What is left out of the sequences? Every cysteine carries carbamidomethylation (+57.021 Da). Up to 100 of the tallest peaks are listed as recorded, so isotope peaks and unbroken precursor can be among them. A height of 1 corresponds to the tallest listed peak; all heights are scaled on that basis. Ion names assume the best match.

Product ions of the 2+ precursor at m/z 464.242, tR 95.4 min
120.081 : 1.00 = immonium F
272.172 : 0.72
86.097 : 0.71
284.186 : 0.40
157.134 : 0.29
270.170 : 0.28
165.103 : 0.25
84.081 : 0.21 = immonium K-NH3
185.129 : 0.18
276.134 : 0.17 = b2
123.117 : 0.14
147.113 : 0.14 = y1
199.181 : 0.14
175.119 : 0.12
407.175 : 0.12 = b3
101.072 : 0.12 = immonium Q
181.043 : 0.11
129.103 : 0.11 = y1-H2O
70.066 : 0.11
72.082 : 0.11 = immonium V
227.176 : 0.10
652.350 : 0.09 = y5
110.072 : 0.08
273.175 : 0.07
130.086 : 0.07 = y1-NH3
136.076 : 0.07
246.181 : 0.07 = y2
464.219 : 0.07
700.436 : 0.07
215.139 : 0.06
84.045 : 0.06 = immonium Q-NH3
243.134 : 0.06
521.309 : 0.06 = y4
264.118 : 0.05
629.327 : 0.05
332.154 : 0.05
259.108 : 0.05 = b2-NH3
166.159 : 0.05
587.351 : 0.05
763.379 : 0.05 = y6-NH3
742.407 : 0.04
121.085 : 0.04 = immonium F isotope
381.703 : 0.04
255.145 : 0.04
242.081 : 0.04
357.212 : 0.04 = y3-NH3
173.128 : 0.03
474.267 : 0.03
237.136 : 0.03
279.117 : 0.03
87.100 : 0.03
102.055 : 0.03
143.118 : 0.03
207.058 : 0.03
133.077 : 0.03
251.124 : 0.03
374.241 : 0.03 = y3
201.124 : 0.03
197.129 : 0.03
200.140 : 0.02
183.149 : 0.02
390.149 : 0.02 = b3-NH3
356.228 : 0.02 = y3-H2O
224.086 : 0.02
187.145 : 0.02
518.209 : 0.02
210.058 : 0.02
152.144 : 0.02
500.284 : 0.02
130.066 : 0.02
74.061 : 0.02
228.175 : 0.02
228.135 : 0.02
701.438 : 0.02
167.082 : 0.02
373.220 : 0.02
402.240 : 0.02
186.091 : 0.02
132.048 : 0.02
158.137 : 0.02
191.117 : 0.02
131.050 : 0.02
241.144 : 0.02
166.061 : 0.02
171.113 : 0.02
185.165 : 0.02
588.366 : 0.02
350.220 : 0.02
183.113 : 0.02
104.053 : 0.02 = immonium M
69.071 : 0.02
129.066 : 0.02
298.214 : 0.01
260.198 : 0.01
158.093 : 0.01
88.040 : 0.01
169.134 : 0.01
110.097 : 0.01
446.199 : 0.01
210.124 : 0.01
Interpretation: FQMFQVK (secure, 99%)
PTMs: none
Matched intensity: 32%
Bonds covered: 5 of 6
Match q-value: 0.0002
Protein's organism: Caenorhabditis elegans
Measured neutral mass: 926.469 Da

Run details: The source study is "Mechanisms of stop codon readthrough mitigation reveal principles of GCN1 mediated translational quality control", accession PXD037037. The study's record names Caenorhabditis elegans and Homo sapiens. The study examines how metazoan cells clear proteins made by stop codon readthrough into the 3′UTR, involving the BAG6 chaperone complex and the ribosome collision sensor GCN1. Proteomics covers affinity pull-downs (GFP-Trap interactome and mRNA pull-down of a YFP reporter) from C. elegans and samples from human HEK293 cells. Proteolytic enzyme: trypsin. Fragmentation: HCD; instrument: Q Exactive HF.